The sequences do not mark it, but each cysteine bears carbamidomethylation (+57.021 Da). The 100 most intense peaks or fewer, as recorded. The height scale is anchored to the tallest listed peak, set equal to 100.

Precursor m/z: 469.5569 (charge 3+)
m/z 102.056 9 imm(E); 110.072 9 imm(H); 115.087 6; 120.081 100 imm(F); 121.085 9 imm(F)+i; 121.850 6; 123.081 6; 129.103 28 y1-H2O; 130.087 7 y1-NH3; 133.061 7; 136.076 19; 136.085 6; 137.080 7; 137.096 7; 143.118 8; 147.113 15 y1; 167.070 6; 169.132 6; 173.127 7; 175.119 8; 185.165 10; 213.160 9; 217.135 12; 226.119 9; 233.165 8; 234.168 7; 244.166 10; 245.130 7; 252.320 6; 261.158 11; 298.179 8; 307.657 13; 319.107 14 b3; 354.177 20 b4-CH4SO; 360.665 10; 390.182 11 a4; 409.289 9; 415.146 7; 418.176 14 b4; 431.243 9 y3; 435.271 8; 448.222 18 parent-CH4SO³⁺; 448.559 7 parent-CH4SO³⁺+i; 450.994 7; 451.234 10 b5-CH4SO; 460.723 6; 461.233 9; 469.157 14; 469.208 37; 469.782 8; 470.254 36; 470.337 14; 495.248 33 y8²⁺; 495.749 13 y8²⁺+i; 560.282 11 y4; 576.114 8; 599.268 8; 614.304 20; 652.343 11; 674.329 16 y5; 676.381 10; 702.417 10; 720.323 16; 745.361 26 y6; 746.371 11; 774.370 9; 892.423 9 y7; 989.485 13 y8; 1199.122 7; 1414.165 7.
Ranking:
1. M[Oxidation]GNVPFANEFHK: 99%
Chemical formula: C63H91N17O18S
Precursor mass error: +2.8 ppm
Share of listed intensity explained: 45%
Taxon: Saccharomyces cerevisiae
Order not fixed by the main ion series: M1-N3, F10-H11

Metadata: Biological source: Saccharomyces cerevisiae. Sample details: treatment: anti-FLAG pull-down (bait Xrn1-FLAG); extract: SDS-PAGE in-gel tryptic digest. The proteins had been digested by trypsin. The fragmentation method was HCD, and the measurements were made on Q Exactive.